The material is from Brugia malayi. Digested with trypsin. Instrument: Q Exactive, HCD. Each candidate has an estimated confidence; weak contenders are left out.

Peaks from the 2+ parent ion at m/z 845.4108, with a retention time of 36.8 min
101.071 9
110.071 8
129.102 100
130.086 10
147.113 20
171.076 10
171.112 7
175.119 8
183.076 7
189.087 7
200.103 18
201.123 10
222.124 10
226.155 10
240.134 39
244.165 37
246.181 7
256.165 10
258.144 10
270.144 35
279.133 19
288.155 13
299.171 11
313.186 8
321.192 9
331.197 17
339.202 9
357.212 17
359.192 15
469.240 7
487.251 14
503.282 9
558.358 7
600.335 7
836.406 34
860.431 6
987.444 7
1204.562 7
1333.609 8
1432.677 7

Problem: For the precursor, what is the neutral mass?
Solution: 1688.807 Da, i.e. (m/z − 1.00728) × 2.

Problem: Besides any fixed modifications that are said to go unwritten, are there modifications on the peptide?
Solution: Negative.

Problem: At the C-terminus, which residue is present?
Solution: That is lysine (K).

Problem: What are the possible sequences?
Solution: EKVETNEDLETASPK
Estimated confidence: firm

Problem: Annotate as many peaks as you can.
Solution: [(147.113, "y1"), (244.165, "y2"), (331.197, "y3"), (503.282, "y5"), (860.431, "y8"), (1204.562, "y11"), (1333.609, "y12"), (1432.677, "y13"), (258.144, "b2"), (357.212, "b3"), (129.102, "y1-H2O"), (130.086, "y1-NH3"), (226.155, "y2-H2O"), (313.186, "y3-H2O"), (240.134, "b2-H2O"), (339.202, "b3-H2O"), (836.406, "prec-H2O++")]

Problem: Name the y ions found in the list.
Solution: y1, y2, y3, y5, y8, y11, y12 and y13.